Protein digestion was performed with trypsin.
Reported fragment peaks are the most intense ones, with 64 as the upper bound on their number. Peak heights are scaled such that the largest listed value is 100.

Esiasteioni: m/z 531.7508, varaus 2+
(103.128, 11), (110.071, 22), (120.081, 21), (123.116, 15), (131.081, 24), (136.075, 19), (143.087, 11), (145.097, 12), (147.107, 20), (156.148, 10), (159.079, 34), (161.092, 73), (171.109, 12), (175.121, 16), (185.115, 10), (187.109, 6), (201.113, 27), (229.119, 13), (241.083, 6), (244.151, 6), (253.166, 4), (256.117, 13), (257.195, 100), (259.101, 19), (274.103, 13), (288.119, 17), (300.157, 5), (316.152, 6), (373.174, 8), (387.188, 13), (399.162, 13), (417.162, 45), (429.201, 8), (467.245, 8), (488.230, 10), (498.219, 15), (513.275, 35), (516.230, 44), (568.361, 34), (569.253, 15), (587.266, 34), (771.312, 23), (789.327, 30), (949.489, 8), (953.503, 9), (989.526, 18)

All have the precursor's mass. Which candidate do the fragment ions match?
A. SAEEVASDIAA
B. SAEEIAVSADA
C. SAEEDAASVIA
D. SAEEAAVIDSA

A
Match counts for b and y ions: 7 for A, 3 for B, 3 for C and 3 for D.

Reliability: confident
Peak assignments:
mz,ion
131.081,a2
159.079,b2
161.092,y2
274.103,internal-ASD
288.119,b3
300.157,internal-EVA
316.152,internal-SDI
373.174,internal-VASD
387.188,internal-EVAS
417.162,b4
429.201,internal-AEEV
498.219,b5-18
516.230,b5
569.253,b6-18
587.266,b6
771.312,b8-18
789.327,b8